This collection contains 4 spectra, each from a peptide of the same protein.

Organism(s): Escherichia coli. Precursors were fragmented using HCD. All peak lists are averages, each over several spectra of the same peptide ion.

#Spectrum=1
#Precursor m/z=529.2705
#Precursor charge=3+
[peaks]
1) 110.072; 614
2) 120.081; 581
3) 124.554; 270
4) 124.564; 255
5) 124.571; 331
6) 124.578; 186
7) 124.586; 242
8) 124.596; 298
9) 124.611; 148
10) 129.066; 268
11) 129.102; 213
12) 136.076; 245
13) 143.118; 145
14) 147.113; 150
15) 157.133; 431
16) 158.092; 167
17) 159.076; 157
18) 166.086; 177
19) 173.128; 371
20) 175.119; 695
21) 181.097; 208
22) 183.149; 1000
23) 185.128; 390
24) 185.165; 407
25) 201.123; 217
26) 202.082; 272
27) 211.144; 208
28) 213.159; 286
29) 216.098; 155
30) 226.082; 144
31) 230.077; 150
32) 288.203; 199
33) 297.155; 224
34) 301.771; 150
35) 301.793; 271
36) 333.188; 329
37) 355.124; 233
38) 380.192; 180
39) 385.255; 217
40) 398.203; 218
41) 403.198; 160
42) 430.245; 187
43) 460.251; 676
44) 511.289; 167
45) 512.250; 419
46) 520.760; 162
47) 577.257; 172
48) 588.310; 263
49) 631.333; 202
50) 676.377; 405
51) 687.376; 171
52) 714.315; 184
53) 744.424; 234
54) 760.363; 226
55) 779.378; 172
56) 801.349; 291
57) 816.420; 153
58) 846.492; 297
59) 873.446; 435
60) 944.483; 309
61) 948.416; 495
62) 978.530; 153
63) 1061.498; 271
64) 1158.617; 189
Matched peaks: 175.12 -> y1 | 333.19 -> y3 | 577.26 -> y5 | 714.32 -> y6 | 801.35 -> y7 | 948.42 -> y8 | 1061.50 -> y9 | 211.14 -> b2 | 158.09 -> y1-NH3 | 216.10 -> y4-NH3++ | 183.15 -> a2 | 110.07 -> imm. H | 120.08 -> imm. F
Candidate: PINSIIFSHEDGTR (0.99)

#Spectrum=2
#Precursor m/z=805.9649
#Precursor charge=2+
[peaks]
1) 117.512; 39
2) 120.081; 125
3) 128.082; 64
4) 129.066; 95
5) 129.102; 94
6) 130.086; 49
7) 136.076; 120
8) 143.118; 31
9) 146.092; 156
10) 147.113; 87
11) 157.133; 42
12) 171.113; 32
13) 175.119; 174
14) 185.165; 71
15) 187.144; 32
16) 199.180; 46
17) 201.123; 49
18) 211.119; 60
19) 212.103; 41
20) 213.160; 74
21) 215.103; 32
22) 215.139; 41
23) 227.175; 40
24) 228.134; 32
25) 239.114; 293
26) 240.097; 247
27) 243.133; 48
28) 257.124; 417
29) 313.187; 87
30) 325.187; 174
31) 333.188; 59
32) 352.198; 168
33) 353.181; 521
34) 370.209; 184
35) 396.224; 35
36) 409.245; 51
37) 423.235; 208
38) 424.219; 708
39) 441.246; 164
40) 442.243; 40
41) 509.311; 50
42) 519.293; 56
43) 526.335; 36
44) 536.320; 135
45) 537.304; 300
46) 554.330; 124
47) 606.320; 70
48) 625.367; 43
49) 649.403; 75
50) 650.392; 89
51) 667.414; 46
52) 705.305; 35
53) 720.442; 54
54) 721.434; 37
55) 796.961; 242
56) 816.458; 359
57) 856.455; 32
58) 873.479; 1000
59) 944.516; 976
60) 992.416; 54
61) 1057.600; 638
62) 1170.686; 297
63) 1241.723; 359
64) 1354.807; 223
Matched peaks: 175.12 -> y1 | 333.19 -> y3 | 519.29 -> y5 | 606.32 -> y6 | 816.46 -> y8 | 873.48 -> y9 | 944.52 -> y10 | 1057.60 -> y11 | 1170.69 -> y12 | 1241.72 -> y13 | 1354.81 -> y14 | 257.12 -> b2 | 370.21 -> b3 | 441.25 -> b4 | 554.33 -> b5 | 667.41 -> b6 | 856.46 -> y9-NH3 | 239.11 -> b2-H2O | 240.10 -> b2-NH3 | 352.20 -> b3-H2O | 353.18 -> b3-NH3 | 423.24 -> b4-H2O | 424.22 -> b4-NH3 | 536.32 -> b5-H2O | 537.30 -> b5-NH3 | 649.40 -> b6-H2O | 650.39 -> b6-NH3 | 720.44 -> b7-H2O | 526.34 -> a5 | 796.96 -> p-H2O++ | 129.07 -> AG internal | 199.18 -> LL-CO internal | 201.12 -> LS internal | 227.18 -> LL internal | 313.19 -> QIA internal | 442.24 -> b4 isotope | 721.43 -> b7-H2O isotope
Candidate: QQIALLAGPLSSVSAR (0.99)

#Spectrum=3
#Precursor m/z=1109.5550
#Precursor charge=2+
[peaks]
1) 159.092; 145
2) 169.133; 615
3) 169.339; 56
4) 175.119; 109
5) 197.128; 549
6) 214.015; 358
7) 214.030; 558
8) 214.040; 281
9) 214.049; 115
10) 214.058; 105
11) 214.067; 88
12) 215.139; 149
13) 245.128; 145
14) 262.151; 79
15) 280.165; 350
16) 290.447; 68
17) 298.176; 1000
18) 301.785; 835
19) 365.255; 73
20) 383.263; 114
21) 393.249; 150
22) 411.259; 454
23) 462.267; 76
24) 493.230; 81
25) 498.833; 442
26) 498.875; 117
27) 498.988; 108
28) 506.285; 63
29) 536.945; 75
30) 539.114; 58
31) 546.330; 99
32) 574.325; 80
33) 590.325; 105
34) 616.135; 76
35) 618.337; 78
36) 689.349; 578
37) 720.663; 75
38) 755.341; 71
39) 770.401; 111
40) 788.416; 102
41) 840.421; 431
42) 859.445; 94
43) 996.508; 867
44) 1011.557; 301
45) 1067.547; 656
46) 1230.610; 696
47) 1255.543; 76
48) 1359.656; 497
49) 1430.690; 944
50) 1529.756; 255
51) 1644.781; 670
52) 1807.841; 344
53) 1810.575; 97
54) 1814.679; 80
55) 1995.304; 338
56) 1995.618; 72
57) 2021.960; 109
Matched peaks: 175.12 -> y1 | 262.15 -> y2 | 462.27 -> y4 | 590.33 -> y5 | 840.42 -> y7 | 996.51 -> y9 | 1067.55 -> y10 | 1230.61 -> y11 | 1359.66 -> y12 | 1430.69 -> y13 | 1529.76 -> y14 | 1644.78 -> y15 | 1807.84 -> y16 | 197.13 -> b2 | 298.18 -> b3 | 411.26 -> b4 | 574.33 -> b5 | 689.35 -> b6 | 788.42 -> b7 | 280.17 -> b3-H2O | 393.25 -> b4-H2O | 770.40 -> b7-H2O | 169.13 -> a2 | 383.26 -> a4 | 546.33 -> a5 | 215.14 -> TL internal | 493.23 -> TLYD internal
Candidate: PVTLYDVAEYAGVSYQTVSR (0.99)

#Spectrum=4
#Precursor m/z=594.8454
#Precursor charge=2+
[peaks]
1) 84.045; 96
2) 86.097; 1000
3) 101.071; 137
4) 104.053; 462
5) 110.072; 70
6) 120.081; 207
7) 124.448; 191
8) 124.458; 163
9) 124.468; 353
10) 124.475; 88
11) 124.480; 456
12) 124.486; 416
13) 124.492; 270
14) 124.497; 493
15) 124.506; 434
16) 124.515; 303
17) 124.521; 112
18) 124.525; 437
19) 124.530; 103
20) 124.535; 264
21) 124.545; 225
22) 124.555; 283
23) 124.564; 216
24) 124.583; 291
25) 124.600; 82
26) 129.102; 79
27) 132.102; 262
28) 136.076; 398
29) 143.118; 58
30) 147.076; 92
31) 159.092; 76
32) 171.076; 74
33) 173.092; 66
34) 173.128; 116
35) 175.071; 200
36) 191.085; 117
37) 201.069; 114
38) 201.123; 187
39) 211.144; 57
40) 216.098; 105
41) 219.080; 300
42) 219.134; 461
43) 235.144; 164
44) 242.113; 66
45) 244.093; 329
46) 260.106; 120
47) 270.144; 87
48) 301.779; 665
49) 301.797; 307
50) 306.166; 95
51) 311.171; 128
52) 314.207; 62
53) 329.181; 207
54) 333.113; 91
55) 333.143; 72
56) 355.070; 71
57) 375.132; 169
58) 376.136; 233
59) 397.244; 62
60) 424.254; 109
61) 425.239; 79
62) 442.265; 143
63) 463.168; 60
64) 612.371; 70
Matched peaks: 132.10 -> y1 | 219.13 -> y2 | 306.17 -> y3 | 216.10 -> b2 | 329.18 -> b3 | 442.27 -> b4 | 612.37 -> b6 | 201.12 -> y2-H2O | 311.17 -> b3-H2O | 424.25 -> b4-H2O | 425.24 -> b4-NH3 | 101.07 -> a1 | 314.21 -> SLL internal | 84.05 -> imm. Q-NH3 | 86.10 -> imm. L/I
Candidate: QSLLIGVATSSL (0.99)

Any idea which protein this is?
Lactose operon repressor (lacI, P03023).

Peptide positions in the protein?
PVTLYDVAEYAGVSYQTVSR (3-22), QSLLIGVATSSL (60-71), PINSIIFSHEDGTR (155-168), QQIALLAGPLSSVSAR (180-195).

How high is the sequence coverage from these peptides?
They cover 62 of 360 residues (17%).